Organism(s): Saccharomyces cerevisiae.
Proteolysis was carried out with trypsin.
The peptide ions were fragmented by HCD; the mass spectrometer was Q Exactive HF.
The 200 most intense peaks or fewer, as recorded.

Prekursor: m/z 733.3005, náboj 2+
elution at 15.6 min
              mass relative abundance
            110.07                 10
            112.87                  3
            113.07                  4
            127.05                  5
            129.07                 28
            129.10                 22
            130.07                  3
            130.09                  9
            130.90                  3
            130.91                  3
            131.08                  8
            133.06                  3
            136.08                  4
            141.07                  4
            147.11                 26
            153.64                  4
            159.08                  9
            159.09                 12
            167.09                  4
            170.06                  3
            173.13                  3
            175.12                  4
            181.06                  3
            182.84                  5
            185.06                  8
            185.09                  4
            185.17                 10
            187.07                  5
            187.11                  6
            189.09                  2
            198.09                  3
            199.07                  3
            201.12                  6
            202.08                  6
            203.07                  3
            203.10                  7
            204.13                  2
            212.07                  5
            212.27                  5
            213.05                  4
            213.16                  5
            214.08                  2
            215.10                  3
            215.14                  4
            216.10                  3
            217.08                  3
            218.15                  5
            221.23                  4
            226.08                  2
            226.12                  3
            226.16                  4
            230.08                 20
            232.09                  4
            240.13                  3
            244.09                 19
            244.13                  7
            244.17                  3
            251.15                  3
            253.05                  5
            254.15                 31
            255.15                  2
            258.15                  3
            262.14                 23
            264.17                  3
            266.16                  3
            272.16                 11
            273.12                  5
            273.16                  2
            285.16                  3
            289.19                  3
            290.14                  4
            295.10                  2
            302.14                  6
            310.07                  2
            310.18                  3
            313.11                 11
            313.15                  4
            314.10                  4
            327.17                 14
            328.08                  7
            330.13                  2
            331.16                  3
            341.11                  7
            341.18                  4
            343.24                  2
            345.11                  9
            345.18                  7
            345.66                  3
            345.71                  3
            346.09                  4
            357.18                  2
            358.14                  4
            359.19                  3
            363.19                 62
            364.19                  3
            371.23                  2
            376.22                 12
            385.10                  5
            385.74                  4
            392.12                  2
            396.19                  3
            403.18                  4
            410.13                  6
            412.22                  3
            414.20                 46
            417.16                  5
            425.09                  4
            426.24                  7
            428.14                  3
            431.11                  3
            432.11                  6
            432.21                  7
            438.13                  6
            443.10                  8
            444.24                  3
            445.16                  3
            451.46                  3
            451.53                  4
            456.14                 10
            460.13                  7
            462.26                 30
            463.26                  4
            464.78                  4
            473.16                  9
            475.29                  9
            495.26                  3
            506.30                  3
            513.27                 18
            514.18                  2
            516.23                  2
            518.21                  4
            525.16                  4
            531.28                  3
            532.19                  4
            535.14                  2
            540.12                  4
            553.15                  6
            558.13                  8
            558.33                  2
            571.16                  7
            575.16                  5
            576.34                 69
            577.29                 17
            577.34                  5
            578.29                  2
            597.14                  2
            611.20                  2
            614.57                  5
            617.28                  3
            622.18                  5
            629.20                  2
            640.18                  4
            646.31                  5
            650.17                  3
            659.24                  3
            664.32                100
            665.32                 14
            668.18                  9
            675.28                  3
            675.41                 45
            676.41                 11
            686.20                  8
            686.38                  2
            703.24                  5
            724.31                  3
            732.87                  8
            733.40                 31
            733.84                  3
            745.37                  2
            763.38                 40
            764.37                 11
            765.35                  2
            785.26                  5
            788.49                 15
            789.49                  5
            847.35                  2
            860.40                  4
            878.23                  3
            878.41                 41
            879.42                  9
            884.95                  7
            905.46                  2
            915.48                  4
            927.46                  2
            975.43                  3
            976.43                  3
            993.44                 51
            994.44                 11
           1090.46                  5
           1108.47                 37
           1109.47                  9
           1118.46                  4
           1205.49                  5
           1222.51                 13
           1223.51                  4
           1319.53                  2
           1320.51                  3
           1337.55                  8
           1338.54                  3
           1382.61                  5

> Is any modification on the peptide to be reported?
No, there is none to report.

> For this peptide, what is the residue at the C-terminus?
K, that is, lysine.

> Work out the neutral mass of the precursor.
Multiplying (m/z − 1.00728) by 2 gives a neutral mass of 1464.586 Da.

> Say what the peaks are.
y1 +K (147.11), y2 +D (262.14), y3 +T (363.19), y4 +V (462.26), y5 +D (577.29), y6 +S (664.32), y7 +V (763.38), y8 +D (878.41), y9 +D (993.44), y10 +D (1108.47), y11 +N (1222.51), b2 +GA (129.07), b3 +D (244.09), b4 +N (358.14), b5 +D (473.16), y1-H2O (129.10), y1-NH3 (130.09), y2-H2O (244.13), y3-H2O (345.18), y6-H2O (646.31), y7-H2O (745.37), y8-H2O (860.40), y9-H2O (975.43), y10-H2O (1090.46), y11-NH3 (1205.49), y12-H2O (1319.53), y12-NH3 (1320.51), b3-H2O (226.08), b4-NH3 (341.11), b5-NH3 (456.14), b6-NH3 (571.16), b7-NH3 (686.20), b8-NH3 (785.26), a3 (216.10), internal-AD-CO (159.08), internal-VT-CO (173.13), internal-SD-H2O (185.06), internal-AD (187.07), internal-VS (187.11), internal-TD-CO (189.09), internal-TD-H2O (199.07), internal-VT (201.12), internal-DN-CO (202.08), internal-SD (203.07), internal-DV (215.10), internal-TD (217.08), internal-DN (230.08), internal-DVS (302.14), internal-DND (345.11), internal-DDD (346.09), internal-SDVT (403.18), internal-DDVS (417.16), internal-DDDV (445.16), internal-DNDD (460.13), y3 isotope (364.19), y4 isotope (463.26), y5 isotope (578.29), y6 isotope (665.32), y9-H2O isotope (976.43), y9 isotope (994.44), y10 isotope (1109.47)

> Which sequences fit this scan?
1. GADNDDDVSDVTDK | 99%